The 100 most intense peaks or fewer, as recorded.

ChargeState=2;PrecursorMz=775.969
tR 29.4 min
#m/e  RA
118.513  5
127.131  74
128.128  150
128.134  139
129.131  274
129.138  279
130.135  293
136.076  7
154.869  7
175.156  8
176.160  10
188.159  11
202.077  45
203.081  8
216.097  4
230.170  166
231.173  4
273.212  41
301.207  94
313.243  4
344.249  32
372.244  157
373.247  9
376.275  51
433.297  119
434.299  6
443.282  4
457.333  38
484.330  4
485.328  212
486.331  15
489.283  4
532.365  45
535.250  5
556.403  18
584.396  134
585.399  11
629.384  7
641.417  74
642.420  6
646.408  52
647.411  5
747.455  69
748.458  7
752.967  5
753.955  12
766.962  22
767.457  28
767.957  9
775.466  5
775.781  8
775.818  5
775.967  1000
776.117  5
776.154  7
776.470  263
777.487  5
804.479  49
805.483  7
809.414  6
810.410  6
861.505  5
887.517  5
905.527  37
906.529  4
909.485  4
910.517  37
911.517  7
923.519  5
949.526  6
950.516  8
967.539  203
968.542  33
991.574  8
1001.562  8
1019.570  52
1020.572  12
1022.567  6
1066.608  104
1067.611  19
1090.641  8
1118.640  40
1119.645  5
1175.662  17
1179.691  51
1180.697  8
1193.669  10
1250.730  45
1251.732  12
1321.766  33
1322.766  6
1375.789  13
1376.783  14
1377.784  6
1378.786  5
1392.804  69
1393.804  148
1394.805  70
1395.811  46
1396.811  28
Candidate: (tmt)-AALVGYTNVGK(tmt), firm
Elemental formula: C65[13C]8H121N15[15N]2O19
Cleavages seen: 10 of 10
Neutral mass: 1549.923 Da
Assignments:
127.131	tag reporter
128.128	tag reporter
128.134	tag reporter
129.131	tag reporter
129.138	tag reporter
130.135	tag reporter
136.076	Imm-Y
216.097	TN internal
230.170	cleaved tag
231.173	cleaved tag 13C
273.212	a1
301.207	b1
344.249	a2
372.244	b2
373.247	b2 13C
376.275	y1
433.297	y2
434.299	y2 13C
457.333	a3
485.328	b3
486.331	b3 13C
532.365	y3
556.403	a4
584.396	b4
585.399	b4 13C
629.384	y4-NH3
641.417	b5
642.420	b5 13C
646.408	y4
647.411	y4 13C
747.455	y5
748.458	y5 13C
766.962	p-H2O++
767.457	p-NH3++
767.957	p-NH3++ 13C
775.967	p++
776.470	p++ 13C
804.479	b6
805.483	b6 13C
887.517	b7-H2O
905.527	b7
906.529	b7 13C
910.517	y6
911.517	y6 13C
949.526	y7-H2O
950.516	y7-NH3
967.539	y7
968.542	y7 13C
991.574	a8
1001.562	b8-H2O
1019.570	b8
1020.572	b8 13C
1066.608	y8
1067.611	y8 13C
1090.641	a9
1118.640	b9
1119.645	b9 13C
1175.662	b10
1179.691	y9
1180.697	y9 13C
1250.730	y10
1251.732	y10 13C

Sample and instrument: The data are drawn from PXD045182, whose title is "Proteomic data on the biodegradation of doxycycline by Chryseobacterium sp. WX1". The biological source of the sample is Chryseobacterium sp. P567. Sample details: strain: WX1; material: cells; time: 24 h; medium: doxycycline degradation medium. The proteins were cleaved with trypsin. Spectra were acquired by HCD fragmentation; the instrument was Orbitrap Exploris 480.